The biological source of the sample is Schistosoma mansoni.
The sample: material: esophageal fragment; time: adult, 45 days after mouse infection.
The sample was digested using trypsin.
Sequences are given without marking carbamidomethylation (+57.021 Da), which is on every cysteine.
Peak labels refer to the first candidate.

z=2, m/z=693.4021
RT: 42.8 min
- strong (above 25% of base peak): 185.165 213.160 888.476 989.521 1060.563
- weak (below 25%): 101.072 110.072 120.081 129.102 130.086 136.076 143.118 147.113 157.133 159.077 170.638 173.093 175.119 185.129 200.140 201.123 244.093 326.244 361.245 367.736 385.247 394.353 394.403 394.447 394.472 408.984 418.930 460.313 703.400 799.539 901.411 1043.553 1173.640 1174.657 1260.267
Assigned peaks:
147.113,y1
361.245,y3
460.313,y4
703.400,y6
888.476,y8
989.521,y9
1060.563,y10
1173.640,y11
213.160,b2
326.244,b3
129.102,y1-H2O
130.086,y1-NH3
185.165,a2
157.133,int(IA-CO)
159.077,int(TG)
173.093,int(AT)
185.129,int(IA)
201.123,int(VT)
244.093,int(EN)
101.072,imm. Q
ID: VLIATGQENVTIK [near certain]
Monoisotopic mass: 1384.7926 Da
Precursor error: -2.1 ppm
Bond coverage: 8 of 12
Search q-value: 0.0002
Source protein: Protein-serine/threonine kinase (A0A3Q0KH84)
Precursor neutral mass: 1384.790 Da
Order not fixed by the main ion series: V1-L2, G6-Q7, E8-N9, T11-I12